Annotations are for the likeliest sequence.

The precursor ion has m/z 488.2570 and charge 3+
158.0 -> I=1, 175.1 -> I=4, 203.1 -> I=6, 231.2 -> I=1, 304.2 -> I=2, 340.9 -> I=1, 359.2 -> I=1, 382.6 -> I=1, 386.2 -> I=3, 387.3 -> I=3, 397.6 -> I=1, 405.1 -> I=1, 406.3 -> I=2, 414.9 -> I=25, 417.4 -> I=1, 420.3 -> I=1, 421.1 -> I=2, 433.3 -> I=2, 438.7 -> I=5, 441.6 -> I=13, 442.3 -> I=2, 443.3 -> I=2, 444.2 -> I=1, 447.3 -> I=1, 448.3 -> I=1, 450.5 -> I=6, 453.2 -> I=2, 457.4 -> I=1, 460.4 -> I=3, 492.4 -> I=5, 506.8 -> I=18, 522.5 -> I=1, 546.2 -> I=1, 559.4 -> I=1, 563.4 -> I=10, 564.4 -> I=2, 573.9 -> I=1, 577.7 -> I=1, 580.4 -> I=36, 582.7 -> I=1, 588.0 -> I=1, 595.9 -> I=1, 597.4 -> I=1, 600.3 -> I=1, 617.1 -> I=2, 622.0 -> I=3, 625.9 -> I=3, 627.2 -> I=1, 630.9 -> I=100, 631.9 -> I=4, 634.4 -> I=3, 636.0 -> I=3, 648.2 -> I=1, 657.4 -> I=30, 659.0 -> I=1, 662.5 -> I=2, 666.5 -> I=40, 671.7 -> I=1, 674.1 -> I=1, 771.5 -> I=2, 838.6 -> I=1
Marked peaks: 492.4 y4, 563.4 y5 +A, 634.4 y6 +A, 771.5 y7 +H, 386.2 y7++, 450.5 y8++ +Q, 506.8 y9++ +L, 580.4 y10++ +F, 630.9 y11++ +T, 666.5 y12++ +A, 203.1 b2 +MA, 304.2 b3 +T, 622.0 y11-H2O++, 657.4 y12-H2O++, 433.3 b4-H2O, 636.0 b12-H2O++, 414.9 y11-H2O+++ or b7++
Top hit: MATFLQHAAGFLR
P(correct): 99%
Modified residues: none; Molecular formula: C67H103N19O16S; Monoisotopic mass: 1461.7551 Da; Intensity explained: 78%; Order not fixed by the main ion series: G10-R13

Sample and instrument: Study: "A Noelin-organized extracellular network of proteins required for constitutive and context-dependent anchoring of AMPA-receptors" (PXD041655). Species in the dataset: Mus musculus and Rattus norvegicus. The sample: method: Orbitrap Elite, nanoLC-MS/MS, CID top-10, positive; genotype: wild type; treatment: affinity purification with anti-GluA1-4 antibody mix. Cleavage enzyme: trypsin. The technique used to fragment the peptides was CID. MS2 resolution: low (0.5 m/z tolerance).